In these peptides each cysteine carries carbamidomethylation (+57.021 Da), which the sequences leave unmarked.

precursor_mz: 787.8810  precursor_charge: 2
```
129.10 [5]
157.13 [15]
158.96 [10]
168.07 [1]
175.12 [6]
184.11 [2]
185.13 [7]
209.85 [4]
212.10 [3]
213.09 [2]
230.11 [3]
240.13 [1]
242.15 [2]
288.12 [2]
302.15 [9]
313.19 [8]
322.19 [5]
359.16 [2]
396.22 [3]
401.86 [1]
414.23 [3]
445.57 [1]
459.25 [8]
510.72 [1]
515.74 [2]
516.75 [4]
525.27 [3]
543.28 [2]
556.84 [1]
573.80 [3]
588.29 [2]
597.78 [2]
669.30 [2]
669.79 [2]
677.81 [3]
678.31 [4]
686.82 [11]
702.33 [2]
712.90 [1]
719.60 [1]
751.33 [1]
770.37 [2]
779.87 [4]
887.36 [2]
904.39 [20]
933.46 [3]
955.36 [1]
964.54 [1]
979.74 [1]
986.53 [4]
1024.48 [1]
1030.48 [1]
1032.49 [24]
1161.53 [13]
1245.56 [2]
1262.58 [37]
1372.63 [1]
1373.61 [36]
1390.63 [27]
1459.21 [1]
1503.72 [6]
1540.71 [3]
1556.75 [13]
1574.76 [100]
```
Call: AIQTEKDSNEHFR
ID confidence: high
Runners-up: -
Molecular formula: C66H103N21O24; Bonds covered: 11 of 12; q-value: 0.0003; Protein: Uncharacterized protein (NVIE_007020, A0A060HI14)
Explained peaks: 175.12 (y1+); 322.19 (y2+); 459.25 (y3+); 588.29 (y4+); 702.33 (y5+); 904.39 (y7+); 1032.49 (y8+); 516.75 (y8++); 1161.53 (y9+); 1262.58 (y10+); 1390.63 (y11+); 1503.72 (y12+); 185.13 (b2+); 313.19 (b3+); 414.23 (b4+); 543.28 (b5+); 887.36 (y7-NH3+); 1372.63 (y11-H2O+); 1373.61 (y11-NH3+); 686.82 (y11-H2O++); 396.22 (b4-H2O+); 525.27 (b5-H2O+); 157.13 (a2+); 1574.76 (p+); 212.10 (int(QT-H2O)); 230.11 (int(QT)); 242.15 (int(IQ)); 359.16 (int(QTE))

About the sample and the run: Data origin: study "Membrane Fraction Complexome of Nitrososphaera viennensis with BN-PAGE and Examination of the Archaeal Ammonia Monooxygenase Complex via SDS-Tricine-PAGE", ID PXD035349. Organism(s): Nitrososphaera viennensis EN76. Enzyme: trypsin. Instrument | Q Exactive HF. The peak lists were processed by MaxQuant, which moves fragments of known charge to their 1+ m/z.